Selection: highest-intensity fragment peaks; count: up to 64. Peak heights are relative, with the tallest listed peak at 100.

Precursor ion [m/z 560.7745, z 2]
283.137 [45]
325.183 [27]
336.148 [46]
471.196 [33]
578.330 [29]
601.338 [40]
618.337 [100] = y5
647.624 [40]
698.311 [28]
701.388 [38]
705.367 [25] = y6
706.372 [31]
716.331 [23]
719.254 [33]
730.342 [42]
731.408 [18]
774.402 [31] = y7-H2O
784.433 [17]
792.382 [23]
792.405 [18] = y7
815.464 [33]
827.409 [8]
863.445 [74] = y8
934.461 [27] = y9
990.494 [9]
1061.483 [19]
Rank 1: DAAASSIWGSR, 99%
Theoretical neutral mass: 1119.5309 Da
Error: +3.2 ppm
Explained intensity: 32%
Cleavages seen: 5 of 10
Taxon: Flavobacterium johnsoniae
Measured neutral mass: 1119.534 Da

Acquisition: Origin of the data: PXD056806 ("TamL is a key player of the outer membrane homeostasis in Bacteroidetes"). Species of origin: Flavobacterium johnsoniae. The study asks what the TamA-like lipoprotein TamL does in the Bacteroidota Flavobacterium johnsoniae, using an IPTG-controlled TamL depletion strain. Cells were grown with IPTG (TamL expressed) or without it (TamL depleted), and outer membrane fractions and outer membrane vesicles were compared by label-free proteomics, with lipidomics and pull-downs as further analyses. Recorded for this sample: medium: CYE medium. Digestion: trypsin. Tandem mass spectra were obtained on timsTOF Pro.